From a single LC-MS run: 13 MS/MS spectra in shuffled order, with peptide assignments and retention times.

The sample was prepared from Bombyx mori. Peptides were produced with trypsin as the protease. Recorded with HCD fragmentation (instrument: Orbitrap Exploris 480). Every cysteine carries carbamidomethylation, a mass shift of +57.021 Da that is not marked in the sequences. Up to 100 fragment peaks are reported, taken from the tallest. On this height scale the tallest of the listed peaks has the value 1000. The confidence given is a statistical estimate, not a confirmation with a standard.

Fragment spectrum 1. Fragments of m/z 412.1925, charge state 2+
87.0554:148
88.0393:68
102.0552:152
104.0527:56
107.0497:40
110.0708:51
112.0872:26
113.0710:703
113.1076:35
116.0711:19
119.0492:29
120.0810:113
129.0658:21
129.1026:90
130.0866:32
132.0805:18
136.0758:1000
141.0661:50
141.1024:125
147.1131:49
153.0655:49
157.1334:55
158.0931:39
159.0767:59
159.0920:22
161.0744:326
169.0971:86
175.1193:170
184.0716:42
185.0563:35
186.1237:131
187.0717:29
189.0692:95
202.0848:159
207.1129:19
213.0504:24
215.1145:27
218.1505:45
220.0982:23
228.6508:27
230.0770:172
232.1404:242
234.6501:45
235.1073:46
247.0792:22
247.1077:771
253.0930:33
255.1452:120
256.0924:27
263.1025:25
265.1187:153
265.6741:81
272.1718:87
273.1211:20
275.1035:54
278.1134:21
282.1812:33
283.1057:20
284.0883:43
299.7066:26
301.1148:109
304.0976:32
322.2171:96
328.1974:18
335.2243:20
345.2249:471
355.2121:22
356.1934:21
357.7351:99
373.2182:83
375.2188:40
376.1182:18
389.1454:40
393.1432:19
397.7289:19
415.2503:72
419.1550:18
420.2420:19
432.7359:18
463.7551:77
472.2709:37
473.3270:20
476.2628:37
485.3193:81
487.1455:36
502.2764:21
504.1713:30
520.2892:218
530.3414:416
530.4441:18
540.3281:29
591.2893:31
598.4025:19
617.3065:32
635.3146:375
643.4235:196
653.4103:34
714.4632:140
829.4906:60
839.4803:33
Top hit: GMDFTPR - 0.99
Annotation: {"88.0393": "imm. D", "104.0527": "imm. M", "112.0872": "imm. R-NH3", "120.0810": "imm. F", "158.0931": "y1-NH3", "161.0744": "a2", "175.1193": "y1", "189.0692": "b2", "255.1452": "y2-NH3", "272.1718": "y2", "304.0976": "b3", "355.2121": "y3-H2O", "356.1934": "y3-NH3", "373.2182": "y3", "502.2764": "y4-H2O", "520.2892": "y4", "617.3065": "y5-H2O", "635.3146": "y5"}
Eluted at 52.2 min

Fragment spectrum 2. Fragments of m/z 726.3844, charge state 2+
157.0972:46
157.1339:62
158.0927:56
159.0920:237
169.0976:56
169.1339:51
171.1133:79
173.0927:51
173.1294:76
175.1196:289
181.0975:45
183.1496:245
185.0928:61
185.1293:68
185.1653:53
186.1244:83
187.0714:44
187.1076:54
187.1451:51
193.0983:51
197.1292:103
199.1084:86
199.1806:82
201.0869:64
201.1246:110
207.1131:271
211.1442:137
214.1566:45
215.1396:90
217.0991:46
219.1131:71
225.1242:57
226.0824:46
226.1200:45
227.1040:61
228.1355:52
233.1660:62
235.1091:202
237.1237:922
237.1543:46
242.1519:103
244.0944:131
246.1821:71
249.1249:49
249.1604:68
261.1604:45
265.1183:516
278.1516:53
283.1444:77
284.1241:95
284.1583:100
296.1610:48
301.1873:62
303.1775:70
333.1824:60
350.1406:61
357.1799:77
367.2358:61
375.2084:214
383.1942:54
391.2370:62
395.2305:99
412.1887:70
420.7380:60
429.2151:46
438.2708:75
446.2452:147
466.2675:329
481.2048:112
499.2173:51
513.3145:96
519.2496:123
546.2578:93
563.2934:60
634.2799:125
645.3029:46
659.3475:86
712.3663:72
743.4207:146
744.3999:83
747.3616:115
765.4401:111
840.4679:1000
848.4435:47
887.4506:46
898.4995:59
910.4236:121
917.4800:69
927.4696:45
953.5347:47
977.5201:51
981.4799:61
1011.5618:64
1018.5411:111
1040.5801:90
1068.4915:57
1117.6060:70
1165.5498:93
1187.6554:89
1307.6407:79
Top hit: TYFSLPPTVAPMK - 0.99
Annotation: {"237.1237": "a2", "265.1183": "b2", "278.1516": "y2", "296.1610": "internal PPT", "375.2084": "y3", "395.2305": "internal SLPP", "412.1887": "b3", "420.7380": "y8²⁺", "429.2151": "y4-NH3", "446.2452": "y4", "466.2675": "internal PPTVA", "481.2048": "b4-H2O", "499.2173": "b4", "743.4207": "y7", "840.4679": "y8", "953.5347": "y9", "1040.5801": "y10", "1187.6554": "y11"}
Eluted at 99.4 min

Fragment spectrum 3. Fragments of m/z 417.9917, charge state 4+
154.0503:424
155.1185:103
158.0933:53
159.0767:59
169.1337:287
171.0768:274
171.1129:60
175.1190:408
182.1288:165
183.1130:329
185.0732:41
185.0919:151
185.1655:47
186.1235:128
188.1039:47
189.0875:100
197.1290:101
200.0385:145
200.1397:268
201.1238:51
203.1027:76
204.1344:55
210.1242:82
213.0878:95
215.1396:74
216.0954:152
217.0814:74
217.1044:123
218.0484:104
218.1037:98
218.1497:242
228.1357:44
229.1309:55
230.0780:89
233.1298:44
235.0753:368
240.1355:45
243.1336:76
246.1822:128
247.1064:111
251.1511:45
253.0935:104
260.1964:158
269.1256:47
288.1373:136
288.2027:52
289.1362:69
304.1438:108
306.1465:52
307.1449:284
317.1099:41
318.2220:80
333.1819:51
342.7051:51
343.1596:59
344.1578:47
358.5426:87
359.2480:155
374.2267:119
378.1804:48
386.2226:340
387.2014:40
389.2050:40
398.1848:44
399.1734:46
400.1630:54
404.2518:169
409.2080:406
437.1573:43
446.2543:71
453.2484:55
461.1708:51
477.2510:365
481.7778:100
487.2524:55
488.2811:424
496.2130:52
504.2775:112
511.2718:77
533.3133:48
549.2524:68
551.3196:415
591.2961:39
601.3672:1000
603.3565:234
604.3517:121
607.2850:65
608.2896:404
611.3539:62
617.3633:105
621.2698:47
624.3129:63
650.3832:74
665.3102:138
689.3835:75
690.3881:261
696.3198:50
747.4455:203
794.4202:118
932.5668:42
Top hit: KAGTEHLGKPVFGTVK - 0.99
Annotation: {"182.1288": "b2-H2O", "183.1130": "b2-NH3", "200.1397": "b2", "240.1355": "b3-NH3", "246.1822": "y2", "304.1438": "b6-NH3²⁺", "374.2267": "y7²⁺", "389.2050": "b8-NH3²⁺", "404.2518": "y4", "453.2484": "b9-NH3²⁺", "487.2524": "b5", "533.3133": "y5-H2O", "551.3196": "y5", "607.2850": "b6-NH3", "624.3129": "b6", "650.3832": "y6", "747.4455": "y7", "794.4202": "b8", "932.5668": "y9"}
Eluted at 42.5 min

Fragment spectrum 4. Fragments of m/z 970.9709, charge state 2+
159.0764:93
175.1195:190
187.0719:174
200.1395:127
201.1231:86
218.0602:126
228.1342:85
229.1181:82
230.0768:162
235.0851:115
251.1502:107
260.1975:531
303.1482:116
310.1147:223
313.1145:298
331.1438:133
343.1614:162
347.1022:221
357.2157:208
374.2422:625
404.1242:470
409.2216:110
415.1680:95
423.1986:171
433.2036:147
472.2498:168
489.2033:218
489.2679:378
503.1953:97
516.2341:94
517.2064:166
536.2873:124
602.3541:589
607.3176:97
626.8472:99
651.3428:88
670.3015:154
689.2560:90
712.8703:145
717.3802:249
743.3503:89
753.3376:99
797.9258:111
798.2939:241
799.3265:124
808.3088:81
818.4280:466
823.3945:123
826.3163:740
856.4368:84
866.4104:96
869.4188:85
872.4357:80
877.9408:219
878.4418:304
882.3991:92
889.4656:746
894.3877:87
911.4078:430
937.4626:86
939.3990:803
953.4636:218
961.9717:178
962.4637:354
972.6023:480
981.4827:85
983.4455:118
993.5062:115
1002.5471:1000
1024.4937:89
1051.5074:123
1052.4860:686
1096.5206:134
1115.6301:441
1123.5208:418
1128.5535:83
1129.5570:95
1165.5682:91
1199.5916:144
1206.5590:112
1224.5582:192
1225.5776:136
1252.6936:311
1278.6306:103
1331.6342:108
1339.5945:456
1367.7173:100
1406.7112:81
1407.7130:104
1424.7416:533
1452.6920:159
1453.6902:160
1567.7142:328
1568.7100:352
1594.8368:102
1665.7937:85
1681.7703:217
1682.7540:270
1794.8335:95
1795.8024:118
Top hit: GECGIGDHILATDIDNLK - 0.99
Annotation: {"159.0764": "a2", "187.0719": "b2", "200.1395": "internal NL-CO", "201.1231": "internal DI-CO", "218.0602": "internal CG", "228.1342": "internal NL", "229.1181": "internal DI", "230.0768": "internal DN", "251.1502": "internal HI", "260.1975": "y2", "310.1147": "internal GDH", "331.1438": "internal CGI", "343.1614": "internal IDN", "347.1022": "b3", "357.2157": "y3-NH3", "374.2422": "y3", "404.1242": "b4", "423.1986": "internal IGDH", "489.2679": "y4", "517.2064": "b5", "602.3541": "y5", "626.8472": "y11²⁺", "670.3015": "b13²⁺", "689.2560": "b7", "712.8703": "y13²⁺", "717.3802": "y6", "797.9258": "y15²⁺", "808.3088": "b8-H2O", "818.4280": "y7", "826.3163": "b8", "869.4188": "y16-NH3²⁺", "872.4357": "y8-NH3", "877.9408": "y16²⁺", "878.4418": "y16²⁺+i", "889.4656": "y8", "911.4078": "a9", "939.3990": "b9", "961.9717": "prec-H2O²⁺", "962.4637": "prec-NH3²⁺", "1002.5471": "y9", "1024.4937": "a10", "1052.4860": "b10", "1115.6301": "y10", "1123.5208": "b11", "1206.5590": "b12-H2O", "1224.5582": "b12", "1252.6936": "y11", "1339.5945": "b13", "1367.7173": "y12", "1407.7130": "y13-NH3", "1424.7416": "y13", "1452.6920": "b14", "1453.6902": "b14+i", "1567.7142": "b15", "1568.7100": "b15+i", "1594.8368": "y15", "1794.8335": "b17"}
Eluted at 86.5 min

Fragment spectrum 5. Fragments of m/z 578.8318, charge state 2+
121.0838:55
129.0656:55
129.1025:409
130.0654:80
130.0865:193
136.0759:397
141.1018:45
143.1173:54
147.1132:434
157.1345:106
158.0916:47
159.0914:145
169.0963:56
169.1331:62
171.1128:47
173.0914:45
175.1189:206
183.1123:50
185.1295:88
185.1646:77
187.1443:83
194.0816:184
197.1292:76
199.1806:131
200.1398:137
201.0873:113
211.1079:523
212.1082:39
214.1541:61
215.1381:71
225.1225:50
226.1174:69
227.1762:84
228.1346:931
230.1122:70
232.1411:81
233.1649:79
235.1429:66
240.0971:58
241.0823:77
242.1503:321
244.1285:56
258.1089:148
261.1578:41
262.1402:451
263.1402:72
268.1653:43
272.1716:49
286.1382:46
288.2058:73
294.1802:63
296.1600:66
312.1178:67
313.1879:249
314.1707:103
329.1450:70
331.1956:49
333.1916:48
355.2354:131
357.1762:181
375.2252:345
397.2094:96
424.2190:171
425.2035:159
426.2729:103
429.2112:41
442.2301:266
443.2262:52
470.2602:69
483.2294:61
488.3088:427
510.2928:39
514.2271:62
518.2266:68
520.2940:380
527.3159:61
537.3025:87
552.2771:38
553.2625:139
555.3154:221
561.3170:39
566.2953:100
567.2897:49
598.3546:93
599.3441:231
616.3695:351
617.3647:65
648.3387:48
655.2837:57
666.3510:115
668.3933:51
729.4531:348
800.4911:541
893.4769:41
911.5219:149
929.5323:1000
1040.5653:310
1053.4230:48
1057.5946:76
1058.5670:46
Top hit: VQEALQLLDK - 0.99
Annotation: {"129.1025": "y1-H2O", "130.0865": "y1-NH3", "147.1132": "y1", "157.1345": "internal AL-CO", "173.0914": "internal EA-CO", "185.1295": "internal AL", "199.1806": "internal LL-CO", "200.1398": "a2", "201.0873": "internal EA", "211.1079": "b2-NH3", "214.1541": "internal LQ-CO", "227.1762": "internal LL", "228.1346": "b2", "230.1122": "internal QE-CO", "240.0971": "internal QE-H2O", "242.1503": "internal LQ", "244.1285": "y2-H2O", "258.1089": "internal QE", "262.1402": "y2", "296.1600": "internal EAL-H2O", "313.1879": "internal ALQ", "314.1707": "internal EAL", "329.1450": "internal QEA", "355.2354": "internal LQL", "357.1762": "b3", "375.2252": "y3", "426.2729": "internal ALQL", "442.2301": "internal QEAL", "470.2602": "internal QLLD", "488.3088": "y4", "520.2940": "y9-H2O²⁺", "598.3546": "y5-H2O", "599.3441": "y5-NH3", "616.3695": "y5", "729.4531": "y6", "800.4911": "y7", "911.5219": "y8-H2O", "929.5323": "y8", "1040.5653": "y9-NH3", "1057.5946": "y9"}
Eluted at 78.9 min

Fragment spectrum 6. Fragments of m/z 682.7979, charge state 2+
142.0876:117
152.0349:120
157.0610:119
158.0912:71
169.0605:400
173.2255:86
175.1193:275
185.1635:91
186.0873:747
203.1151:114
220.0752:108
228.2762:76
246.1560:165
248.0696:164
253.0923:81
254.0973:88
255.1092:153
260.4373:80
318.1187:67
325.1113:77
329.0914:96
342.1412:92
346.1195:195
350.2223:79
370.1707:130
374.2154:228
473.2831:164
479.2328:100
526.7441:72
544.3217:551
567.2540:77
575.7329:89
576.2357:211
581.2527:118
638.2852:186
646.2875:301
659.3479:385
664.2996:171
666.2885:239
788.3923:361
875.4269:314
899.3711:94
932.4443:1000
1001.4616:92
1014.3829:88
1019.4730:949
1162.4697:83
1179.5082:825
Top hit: GQCSGSEDAVQAR - 0.99
Annotation: {"158.0912": "a2", "169.0605": "b2-NH3", "175.1193": "y1", "186.0873": "b2", "220.0752": "internal CS-CO", "246.1560": "y2", "248.0696": "internal CS", "329.0914": "b3-NH3", "346.1195": "b3", "374.2154": "y3", "473.2831": "y4", "544.3217": "y5", "581.2527": "y11-H2O²⁺", "659.3479": "y6", "788.3923": "y7", "875.4269": "y8", "932.4443": "y9", "1001.4616": "y10-H2O", "1019.4730": "y10", "1179.5082": "y11"}
Eluted at 24.4 min

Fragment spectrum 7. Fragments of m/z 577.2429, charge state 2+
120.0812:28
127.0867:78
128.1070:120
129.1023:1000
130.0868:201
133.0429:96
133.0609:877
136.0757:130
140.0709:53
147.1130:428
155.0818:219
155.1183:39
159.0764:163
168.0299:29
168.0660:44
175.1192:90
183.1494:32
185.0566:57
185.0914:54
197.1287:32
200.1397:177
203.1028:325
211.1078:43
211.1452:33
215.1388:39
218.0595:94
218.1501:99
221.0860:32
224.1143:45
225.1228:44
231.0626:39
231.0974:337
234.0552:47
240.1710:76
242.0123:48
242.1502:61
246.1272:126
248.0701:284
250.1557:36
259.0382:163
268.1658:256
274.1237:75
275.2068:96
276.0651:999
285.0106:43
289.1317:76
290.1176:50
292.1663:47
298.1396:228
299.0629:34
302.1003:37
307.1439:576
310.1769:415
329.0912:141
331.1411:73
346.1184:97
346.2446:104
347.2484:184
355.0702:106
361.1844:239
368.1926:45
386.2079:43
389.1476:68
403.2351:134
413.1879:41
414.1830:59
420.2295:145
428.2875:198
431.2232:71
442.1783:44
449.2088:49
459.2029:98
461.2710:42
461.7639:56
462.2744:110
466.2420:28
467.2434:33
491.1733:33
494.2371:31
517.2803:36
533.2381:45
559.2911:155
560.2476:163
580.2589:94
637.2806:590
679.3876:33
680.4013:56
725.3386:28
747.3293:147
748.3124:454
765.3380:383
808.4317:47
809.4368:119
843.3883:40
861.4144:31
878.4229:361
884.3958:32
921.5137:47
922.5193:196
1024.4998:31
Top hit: DCIQGCICK - 0.99
Annotation: {"129.1023": "y1-H2O", "130.0868": "y1-NH3", "133.0429": "imm. C(cam)", "147.1130": "y1", "248.0701": "a2", "276.0651": "b2", "289.1317": "y2-H2O", "290.1176": "y2-NH3", "307.1439": "y2", "331.1411": "internal GCI", "346.1184": "internal QGC", "389.1476": "b3", "420.2295": "y3", "459.2029": "internal CIQG", "491.1733": "internal GCIC", "580.2589": "y4", "637.2806": "y5", "748.3124": "y6-NH3", "765.3380": "y6", "878.4229": "y7"}
Eluted at 41.4 min

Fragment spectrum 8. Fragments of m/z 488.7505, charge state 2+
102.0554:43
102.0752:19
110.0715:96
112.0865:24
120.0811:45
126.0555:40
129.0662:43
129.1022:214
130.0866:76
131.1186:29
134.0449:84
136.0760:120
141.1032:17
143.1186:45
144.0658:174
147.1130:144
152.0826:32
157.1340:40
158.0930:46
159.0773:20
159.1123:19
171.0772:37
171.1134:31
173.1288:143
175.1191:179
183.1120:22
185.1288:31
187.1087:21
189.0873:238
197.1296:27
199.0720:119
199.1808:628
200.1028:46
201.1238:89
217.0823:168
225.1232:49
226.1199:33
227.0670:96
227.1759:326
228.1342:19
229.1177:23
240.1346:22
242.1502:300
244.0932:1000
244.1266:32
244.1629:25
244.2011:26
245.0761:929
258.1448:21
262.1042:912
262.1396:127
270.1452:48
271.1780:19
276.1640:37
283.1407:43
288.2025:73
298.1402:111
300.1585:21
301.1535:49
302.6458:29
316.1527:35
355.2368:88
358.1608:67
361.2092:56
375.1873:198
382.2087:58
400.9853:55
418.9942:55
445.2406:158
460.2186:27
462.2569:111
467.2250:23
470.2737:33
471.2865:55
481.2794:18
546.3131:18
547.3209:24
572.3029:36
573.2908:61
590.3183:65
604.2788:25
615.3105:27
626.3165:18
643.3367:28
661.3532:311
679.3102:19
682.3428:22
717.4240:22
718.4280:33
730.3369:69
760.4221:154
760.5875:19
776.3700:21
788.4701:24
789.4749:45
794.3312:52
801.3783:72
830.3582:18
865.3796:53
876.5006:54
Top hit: DTVAQTVDK - 0.99
Annotation: {"129.1022": "y1-H2O", "130.0866": "y1-NH3", "147.1130": "y1", "189.0873": "a2", "199.0720": "b2-H2O", "217.0823": "b2", "244.1266": "y2-H2O", "262.1396": "y2", "298.1402": "b3-H2O", "316.1527": "b3", "361.2092": "y3", "462.2569": "y4", "572.3029": "y5-H2O", "573.2908": "y5-NH3", "590.3183": "y5", "643.3367": "y6-H2O", "661.3532": "y6", "760.4221": "y7"}
Likely co-fragmented peptide: IADVM(+15.99)EER [z=2] - y1 175.1191, b2 185.1288, b3 300.1585, y5 679.3102, y6 794.3312, y7 865.3796
Eluted at 31.1 min

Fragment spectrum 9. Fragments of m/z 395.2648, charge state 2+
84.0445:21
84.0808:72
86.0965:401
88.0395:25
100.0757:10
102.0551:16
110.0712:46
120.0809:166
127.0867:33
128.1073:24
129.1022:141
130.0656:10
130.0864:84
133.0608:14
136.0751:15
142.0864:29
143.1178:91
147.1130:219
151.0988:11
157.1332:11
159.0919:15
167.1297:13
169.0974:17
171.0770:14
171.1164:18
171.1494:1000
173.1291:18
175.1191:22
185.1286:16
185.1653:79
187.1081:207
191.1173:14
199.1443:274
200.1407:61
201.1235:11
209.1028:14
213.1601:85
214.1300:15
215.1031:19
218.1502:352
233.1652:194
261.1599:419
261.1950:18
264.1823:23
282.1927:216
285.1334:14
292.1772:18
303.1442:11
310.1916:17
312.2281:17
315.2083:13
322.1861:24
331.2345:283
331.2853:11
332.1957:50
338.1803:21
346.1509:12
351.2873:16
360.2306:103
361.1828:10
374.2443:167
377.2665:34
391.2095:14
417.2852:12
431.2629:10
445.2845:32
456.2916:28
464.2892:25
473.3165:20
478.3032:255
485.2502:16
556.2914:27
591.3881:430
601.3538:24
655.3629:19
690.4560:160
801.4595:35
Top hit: VVIFLAK - 0.99
Annotation: {"84.0808": "imm. K-NH3", "86.0965": "imm. L/I", "120.0809": "imm. F", "129.1022": "y1-H2O", "130.0864": "y1-NH3", "147.1130": "y1", "157.1332": "internal LA-CO", "171.1494": "a2", "185.1286": "internal LA", "185.1653": "internal VI-CO", "199.1443": "b2", "200.1407": "y2-H2O", "201.1235": "y2-NH3", "213.1601": "internal VI", "218.1502": "y2", "233.1652": "internal IF-CO", "261.1599": "internal IF", "312.2281": "b3", "331.2345": "y3", "332.1957": "internal FLA", "360.2306": "internal VIF", "374.2443": "internal IFL", "445.2845": "internal IFLA", "473.3165": "internal VIFL", "478.3032": "y4", "591.3881": "y5", "690.4560": "y6"}
Eluted at 82.0 min

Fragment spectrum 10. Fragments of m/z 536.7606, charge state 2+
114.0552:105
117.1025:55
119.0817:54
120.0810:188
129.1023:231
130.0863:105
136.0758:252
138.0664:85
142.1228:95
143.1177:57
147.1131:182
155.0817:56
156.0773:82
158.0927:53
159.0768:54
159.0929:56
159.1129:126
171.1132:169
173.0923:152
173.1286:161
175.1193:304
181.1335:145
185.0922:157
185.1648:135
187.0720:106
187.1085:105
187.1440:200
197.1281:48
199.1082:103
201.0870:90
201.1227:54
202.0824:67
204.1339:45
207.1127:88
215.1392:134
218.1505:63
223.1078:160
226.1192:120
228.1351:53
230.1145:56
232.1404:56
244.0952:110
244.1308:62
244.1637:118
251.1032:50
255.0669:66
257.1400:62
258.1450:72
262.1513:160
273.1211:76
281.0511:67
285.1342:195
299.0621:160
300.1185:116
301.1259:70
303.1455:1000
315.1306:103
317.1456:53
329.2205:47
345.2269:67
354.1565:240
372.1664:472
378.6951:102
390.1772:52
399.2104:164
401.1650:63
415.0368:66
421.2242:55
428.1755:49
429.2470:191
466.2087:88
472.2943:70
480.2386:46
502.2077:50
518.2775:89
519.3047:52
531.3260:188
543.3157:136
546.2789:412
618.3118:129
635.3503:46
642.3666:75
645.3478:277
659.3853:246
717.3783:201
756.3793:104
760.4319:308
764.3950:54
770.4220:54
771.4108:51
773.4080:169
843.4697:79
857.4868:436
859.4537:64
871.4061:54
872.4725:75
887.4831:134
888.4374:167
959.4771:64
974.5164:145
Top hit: (+42.01)-AADQVFHSR - 0.99
Annotation: {"114.0552": "b1", "120.0810": "imm. F", "158.0927": "y1-NH3", "175.1193": "y1", "185.0922": "b2", "262.1513": "y2", "300.1185": "b3", "315.1306": "internal ADQ", "354.1565": "internal FHS-H2O", "372.1664": "internal FHS", "378.6951": "y6-NH3²⁺", "399.2104": "y3", "428.1755": "b4", "480.2386": "y8²⁺", "546.2789": "y4", "645.3478": "y5", "756.3793": "y6-NH3", "773.4080": "y6", "871.4061": "y7-NH3", "888.4374": "y7", "959.4771": "y8"}
Eluted at 54.0 min

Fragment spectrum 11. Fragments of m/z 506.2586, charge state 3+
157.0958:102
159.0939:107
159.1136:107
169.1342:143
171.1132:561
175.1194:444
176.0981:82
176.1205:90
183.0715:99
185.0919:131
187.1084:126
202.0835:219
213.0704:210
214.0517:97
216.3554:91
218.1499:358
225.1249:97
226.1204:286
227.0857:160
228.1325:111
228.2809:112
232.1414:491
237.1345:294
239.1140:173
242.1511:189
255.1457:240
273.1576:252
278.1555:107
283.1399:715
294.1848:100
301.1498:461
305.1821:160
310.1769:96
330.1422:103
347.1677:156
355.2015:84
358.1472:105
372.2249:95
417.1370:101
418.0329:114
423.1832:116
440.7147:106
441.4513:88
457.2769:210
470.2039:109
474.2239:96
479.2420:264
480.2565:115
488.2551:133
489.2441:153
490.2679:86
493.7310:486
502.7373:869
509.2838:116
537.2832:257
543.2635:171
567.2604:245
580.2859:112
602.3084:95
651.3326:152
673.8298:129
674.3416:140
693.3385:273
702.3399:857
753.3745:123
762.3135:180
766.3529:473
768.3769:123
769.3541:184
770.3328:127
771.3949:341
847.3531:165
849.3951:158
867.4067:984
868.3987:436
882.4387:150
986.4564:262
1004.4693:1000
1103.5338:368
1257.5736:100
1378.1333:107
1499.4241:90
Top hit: LGGSVVHTDATSSSAK - 0.99
Annotation: {"159.1136": "internal SV-CO", "171.1132": "b2", "187.1084": "internal SV", "202.0835": "internal GGS", "218.1499": "y2", "228.1325": "b3", "237.1345": "internal VH", "239.1140": "internal HT", "301.1498": "internal GGSV", "305.1821": "y3", "479.2420": "y5", "493.7310": "y10-H2O²⁺", "502.7373": "y10²⁺", "543.2635": "y11-H2O²⁺", "580.2859": "y6", "651.3326": "y7", "673.8298": "y14²⁺", "693.3385": "y15-H2O²⁺", "702.3399": "y15²⁺", "766.3529": "y8", "849.3951": "y9-H2O", "867.4067": "y9", "986.4564": "y10-H2O", "1004.4693": "y10", "1103.5338": "y11"}
Eluted at 33.6 min

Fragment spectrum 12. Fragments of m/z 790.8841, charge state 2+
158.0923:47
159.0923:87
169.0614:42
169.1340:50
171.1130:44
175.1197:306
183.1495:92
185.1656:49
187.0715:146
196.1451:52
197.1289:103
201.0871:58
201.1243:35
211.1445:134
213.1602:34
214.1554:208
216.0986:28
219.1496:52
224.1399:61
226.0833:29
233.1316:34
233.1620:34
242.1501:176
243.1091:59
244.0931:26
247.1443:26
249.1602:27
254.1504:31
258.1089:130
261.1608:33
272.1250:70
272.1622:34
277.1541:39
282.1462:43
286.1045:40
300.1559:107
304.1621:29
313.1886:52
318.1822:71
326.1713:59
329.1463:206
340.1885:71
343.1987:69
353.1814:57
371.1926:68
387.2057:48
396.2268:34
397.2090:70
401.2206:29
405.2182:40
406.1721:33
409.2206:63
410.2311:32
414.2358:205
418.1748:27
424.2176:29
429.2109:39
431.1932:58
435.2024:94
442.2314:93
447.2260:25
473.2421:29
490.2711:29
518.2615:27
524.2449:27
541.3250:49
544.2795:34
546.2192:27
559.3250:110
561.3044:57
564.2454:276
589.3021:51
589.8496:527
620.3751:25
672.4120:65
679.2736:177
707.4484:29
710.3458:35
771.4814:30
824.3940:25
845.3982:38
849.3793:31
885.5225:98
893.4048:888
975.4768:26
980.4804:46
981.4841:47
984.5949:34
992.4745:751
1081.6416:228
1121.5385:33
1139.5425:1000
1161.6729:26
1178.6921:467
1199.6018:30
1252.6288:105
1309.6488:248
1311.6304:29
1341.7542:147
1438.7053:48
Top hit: AAEGLFVTIDEMER - 0.99
Annotation: {"158.0923": "y1-NH3", "169.0614": "internal EG-H2O", "171.1130": "internal GL", "175.1197": "y1", "187.0715": "internal EG", "201.0871": "internal AE", "201.1243": "internal VT", "219.1496": "internal FV-CO", "247.1443": "internal FV", "258.1089": "internal AEG", "261.1608": "internal LF", "272.1250": "b3", "282.1462": "internal EGL-H2O", "300.1559": "internal EGL", "304.1621": "y2", "318.1822": "internal GLF", "329.1463": "b4", "371.1926": "internal AEGL", "414.2358": "a5", "418.1748": "y3-NH3", "424.2176": "b5-H2O", "435.2024": "y3", "442.2314": "b5", "447.2260": "internal EGLF", "561.3044": "a6", "564.2454": "y4", "589.3021": "b6", "679.2736": "y5", "893.4048": "y7", "992.4745": "y8", "1121.5385": "y9-H2O", "1139.5425": "y9", "1252.6288": "y10", "1309.6488": "y11"}
Eluted at 104.0 min

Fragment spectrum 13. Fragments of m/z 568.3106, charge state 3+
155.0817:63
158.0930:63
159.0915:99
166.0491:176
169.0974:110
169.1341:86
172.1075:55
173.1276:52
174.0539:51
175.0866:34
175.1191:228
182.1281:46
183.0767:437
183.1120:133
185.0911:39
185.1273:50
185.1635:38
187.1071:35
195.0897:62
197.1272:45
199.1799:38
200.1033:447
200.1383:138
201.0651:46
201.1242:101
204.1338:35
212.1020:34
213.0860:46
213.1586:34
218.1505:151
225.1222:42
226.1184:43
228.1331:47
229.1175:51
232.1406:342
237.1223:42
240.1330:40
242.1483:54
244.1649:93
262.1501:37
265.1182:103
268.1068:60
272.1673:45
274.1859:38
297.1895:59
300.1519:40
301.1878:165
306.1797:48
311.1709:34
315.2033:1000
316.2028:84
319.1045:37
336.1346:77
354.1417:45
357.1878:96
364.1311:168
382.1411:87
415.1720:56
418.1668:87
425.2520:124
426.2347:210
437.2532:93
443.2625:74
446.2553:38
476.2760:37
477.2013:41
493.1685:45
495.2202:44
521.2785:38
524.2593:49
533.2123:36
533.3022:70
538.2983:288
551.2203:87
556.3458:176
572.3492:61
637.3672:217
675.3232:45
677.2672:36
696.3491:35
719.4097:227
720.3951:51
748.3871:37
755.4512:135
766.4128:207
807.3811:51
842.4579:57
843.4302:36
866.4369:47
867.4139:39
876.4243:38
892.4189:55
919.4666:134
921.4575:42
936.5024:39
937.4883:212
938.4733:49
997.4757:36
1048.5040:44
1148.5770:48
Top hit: QVQKAPDGLEVTYVR - 0.98
Annotation: {"158.0930": "y1-NH3", "175.1191": "y1", "200.1383": "a2", "228.1331": "b2", "274.1859": "y2", "437.2532": "y3", "521.2785": "y4-NH3", "538.2983": "y4", "637.3672": "y5", "748.3871": "y6-H2O", "766.4128": "y6", "936.5024": "y8", "1148.5770": "y10"}
Eluted at 63.0 min